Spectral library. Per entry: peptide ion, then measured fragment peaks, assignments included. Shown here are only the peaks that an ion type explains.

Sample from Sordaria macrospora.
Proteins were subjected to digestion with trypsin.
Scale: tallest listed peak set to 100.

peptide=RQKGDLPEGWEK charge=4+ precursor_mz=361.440
102.0536,70%(imm. E)  112.0871,7%(imm. R-NH3)  129.1024,94%(y1-H2O)  130.0864,33%(y1-NH3)  147.1130,50%(y1)
159.0915,66%(imm. W)  216.1134,13%(int GW-CO)  244.1073,34%(int GW)  258.1446,83%(y2-H2O)  276.1538,59%(y2)
285.1663,26%(b2)  293.1573,21%(b5^2+)  462.2347,14%(y3)  470.2800,13%(b4)  519.2546,64%(y4)
567.2988,46%(b5-H2O)  585.3114,100%(b5)  630.2889,82%(y5-H2O)  698.3892,91%(b6)
How sure: 99%

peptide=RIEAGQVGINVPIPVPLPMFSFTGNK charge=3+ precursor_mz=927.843
197.1282,16%(int VP)  201.1051,1%(int PM-CO)  211.1439,22%(int PI)  214.1197,2%(int NV)  228.1335,3%(int QV)
229.0995,2%(int PM)  285.1555,6%(int GQV)  294.1813,3%(int PVP)  308.1971,2%(int PIP)  384.2239,5%(int VGIN)
407.2631,5%(int VPIP)  560.8140,2%(b11-NH3^2+)  566.2827,2%(y5)  617.8414,1%(b12^2+)  653.3243,2%(y6)
655.3508,14%(b6)  726.4280,2%(a7)  754.4214,20%(b7)  800.3890,5%(y7)  811.4428,42%(b8)
924.5196,24%(b9)  1028.4852,77%(y9)  1038.5664,54%(b10)  1109.6460,40%(a11)  1137.6300,94%(b11)
1221.6094,2%(y11-NH3)  1238.6256,100%(y11)  1319.7811,22%(a13)  1347.7743,40%(b13)  1434.7527,23%(y13)
1644.8521,7%(y15)
How sure: 99%

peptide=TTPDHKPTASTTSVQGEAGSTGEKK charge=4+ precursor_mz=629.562
187.0712,10%(int GE)  203.1026,41%(b2)  213.0860,4%(int PD)  228.1346,3%(int VQ)  266.1617,8%(int HK)
270.1436,3%(int PTA)  275.2077,16%(y2)  315.1276,3%(int QGE)  350.1457,10%(int PDH)  444.7234,3%(y9-H2O^2+)
460.2290,5%(y14^3+)  461.2680,8%(y4)  478.2372,9%(int PDHK)  509.7536,3%(b10-H2O^2+)  537.2618,7%(b16^3+)
537.7609,10%(y11-NH3^2+)  562.3180,7%(y5)  649.3531,11%(y6)  688.3612,3%(y7-H2O)  706.3729,63%(y7)
760.3575,3%(b7-NH3)  777.4093,81%(y8)  906.4525,18%(y9)  945.4479,7%(y10-H2O)  963.4731,100%(y10)
1036.4998,7%(b10)  1074.5109,20%(y11-NH3)  1091.5278,24%(y11)  1277.6187,3%(y13)  1307.6179,11%(b13-H2O)
1325.6305,5%(b13)  1378.6653,6%(y14)  1407.6715,16%(b14-NH3)  1835.8887,31%(y19)
How sure: 99%